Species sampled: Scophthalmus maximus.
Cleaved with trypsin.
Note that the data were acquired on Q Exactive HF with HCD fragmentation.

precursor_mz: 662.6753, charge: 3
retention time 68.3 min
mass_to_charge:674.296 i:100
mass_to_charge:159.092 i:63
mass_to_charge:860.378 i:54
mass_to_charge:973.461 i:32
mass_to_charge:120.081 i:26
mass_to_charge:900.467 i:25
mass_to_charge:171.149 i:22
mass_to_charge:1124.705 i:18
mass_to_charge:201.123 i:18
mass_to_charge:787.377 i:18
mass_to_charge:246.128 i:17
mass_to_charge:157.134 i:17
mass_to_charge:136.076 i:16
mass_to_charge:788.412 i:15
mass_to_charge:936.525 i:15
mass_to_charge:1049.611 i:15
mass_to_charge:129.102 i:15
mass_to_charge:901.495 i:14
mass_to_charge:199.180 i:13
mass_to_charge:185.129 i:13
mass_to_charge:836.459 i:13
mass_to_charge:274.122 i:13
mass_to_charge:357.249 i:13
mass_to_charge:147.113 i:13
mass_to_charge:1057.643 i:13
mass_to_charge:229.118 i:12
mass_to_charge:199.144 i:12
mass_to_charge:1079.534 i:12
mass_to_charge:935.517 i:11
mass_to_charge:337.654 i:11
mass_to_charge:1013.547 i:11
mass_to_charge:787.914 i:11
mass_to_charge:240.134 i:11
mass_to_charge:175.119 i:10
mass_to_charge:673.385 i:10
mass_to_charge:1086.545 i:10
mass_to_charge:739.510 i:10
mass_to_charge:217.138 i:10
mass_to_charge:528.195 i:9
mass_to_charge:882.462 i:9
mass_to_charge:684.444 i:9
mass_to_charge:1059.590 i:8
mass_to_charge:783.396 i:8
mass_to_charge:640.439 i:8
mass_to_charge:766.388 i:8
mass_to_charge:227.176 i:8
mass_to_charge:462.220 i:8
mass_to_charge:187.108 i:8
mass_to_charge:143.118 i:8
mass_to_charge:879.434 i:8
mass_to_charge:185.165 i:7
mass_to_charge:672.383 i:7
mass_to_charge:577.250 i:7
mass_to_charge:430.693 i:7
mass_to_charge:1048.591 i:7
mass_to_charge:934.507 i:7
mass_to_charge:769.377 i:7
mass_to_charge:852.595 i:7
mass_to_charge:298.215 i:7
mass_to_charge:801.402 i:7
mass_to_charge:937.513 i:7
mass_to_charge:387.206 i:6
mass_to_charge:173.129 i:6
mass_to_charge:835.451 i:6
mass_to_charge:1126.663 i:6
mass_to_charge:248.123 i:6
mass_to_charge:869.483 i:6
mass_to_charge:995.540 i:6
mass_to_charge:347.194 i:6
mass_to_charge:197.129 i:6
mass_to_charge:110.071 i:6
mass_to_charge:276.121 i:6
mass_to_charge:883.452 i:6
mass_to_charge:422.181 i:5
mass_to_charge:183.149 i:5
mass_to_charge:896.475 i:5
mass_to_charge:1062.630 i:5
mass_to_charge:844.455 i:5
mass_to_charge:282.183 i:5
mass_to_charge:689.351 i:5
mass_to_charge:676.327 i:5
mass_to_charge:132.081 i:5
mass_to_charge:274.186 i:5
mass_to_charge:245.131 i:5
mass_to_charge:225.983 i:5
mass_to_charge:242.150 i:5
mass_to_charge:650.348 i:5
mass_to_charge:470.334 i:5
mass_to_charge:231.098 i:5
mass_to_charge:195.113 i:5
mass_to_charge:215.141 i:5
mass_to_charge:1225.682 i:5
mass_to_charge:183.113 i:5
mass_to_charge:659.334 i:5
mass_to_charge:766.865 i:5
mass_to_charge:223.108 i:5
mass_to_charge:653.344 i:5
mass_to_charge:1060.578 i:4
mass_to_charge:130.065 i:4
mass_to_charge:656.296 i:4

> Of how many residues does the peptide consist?
17 residues.

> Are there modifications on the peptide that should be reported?
The answer is no.

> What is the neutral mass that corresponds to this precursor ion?
The expression (m/z − 1.00728) × 3 evaluates to 1985.004 Da.

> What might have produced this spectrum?
VSLTEEQLLLWPDDAEK, confident

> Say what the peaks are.
y1-H2O at 129.102 | y1 at 147.113 | immonium W at 159.092 | b2 at 187.108 | b3-H2O at 282.183 | y6^2 at 337.654 | y3 at 347.194 | y7-NH3^2 at 422.181 | y7^2 at 430.693 | y4 at 462.220 | int. PDDAE at 528.195 | y5 at 577.250 | y6-H2O at 656.296 | b6 at 659.334 | y6 at 674.296 | b7-H2O at 769.377 | b7 at 787.377 | y7 at 860.378 | b8-H2O at 882.462 | b8-NH3 at 883.452 | b8 at 900.467 | y8 at 973.461 | b9-H2O at 995.540 | b9 at 1013.547 | y9 at 1086.545

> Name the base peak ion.
That's y6 at m/z 674.296, in other words the last 6 residues (PDDAEK), charge 1+.